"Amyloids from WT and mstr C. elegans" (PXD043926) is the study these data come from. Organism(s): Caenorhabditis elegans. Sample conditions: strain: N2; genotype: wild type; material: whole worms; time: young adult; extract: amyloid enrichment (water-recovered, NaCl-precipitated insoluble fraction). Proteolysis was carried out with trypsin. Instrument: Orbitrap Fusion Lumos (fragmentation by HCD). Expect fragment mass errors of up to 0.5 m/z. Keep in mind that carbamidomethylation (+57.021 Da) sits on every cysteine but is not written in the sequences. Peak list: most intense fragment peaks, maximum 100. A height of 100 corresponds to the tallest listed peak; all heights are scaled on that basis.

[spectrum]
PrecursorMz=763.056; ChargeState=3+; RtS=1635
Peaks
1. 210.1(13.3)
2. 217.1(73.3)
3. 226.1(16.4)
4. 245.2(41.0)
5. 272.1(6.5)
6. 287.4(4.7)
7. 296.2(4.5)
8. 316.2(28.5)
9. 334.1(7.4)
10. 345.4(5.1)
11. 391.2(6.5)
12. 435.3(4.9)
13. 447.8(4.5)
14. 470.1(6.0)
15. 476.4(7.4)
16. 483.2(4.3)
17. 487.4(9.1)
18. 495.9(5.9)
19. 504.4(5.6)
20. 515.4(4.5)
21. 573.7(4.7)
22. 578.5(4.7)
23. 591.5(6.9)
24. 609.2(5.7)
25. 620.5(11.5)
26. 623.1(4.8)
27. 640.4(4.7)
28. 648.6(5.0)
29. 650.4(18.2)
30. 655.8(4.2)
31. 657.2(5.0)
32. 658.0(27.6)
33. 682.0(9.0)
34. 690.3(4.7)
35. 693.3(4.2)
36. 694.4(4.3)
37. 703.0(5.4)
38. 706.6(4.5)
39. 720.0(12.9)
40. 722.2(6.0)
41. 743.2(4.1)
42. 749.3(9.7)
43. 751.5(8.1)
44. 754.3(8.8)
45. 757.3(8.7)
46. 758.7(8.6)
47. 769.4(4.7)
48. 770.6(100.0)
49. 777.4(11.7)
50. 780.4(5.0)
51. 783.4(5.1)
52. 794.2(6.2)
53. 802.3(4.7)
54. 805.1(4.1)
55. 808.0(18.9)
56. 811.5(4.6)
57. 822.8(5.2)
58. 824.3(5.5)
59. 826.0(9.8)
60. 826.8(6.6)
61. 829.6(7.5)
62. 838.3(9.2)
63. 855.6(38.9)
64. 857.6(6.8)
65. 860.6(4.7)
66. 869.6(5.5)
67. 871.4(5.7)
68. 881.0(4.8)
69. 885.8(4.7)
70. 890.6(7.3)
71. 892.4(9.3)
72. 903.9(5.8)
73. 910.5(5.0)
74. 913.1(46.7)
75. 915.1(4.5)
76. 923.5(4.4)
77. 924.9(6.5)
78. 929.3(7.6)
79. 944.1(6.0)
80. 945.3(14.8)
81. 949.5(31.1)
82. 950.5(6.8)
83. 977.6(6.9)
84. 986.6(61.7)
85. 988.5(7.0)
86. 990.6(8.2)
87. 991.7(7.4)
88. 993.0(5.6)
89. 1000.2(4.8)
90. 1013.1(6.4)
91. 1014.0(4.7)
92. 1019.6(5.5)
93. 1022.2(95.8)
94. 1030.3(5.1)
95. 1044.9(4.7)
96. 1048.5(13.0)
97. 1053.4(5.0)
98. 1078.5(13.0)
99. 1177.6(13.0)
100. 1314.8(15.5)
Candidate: MLAFDGIPKHEVGELYTNPR, probability 0.99
Modified residues: none; Molecular formula: C103H159N27O30S; Calculated monoisotopic mass: 2286.1467 Da; Bond coverage: 13 of 19; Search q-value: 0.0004; Source protein: NADH dehydrogenase [ubiquinone] 1 alpha subcomplex subunit 10, mitochondrial (nuo-4, Q21233); Position in protein: 335-354
Peak annotations: a2 = 217.1, b2 = 245.2, y2 = 272.1, b3 = 316.2, b9 2+ or y4 = 487.4, b11 2+ = 620.5, y5 = 650.4, y11 2+ = 658.0, y18 3+ = 682.0, precursor-H2O 3+ = 757.3, y13 2+ = 770.6, y15 2+ = 855.6, y7 = 892.4, y16 2+ = 913.1, y8 = 949.5, y8 iso1 = 950.5, y17 2+ = 986.6, y18 2+ = 1022.2, y9 = 1048.5, y19 2+ = 1078.5, y10 = 1177.6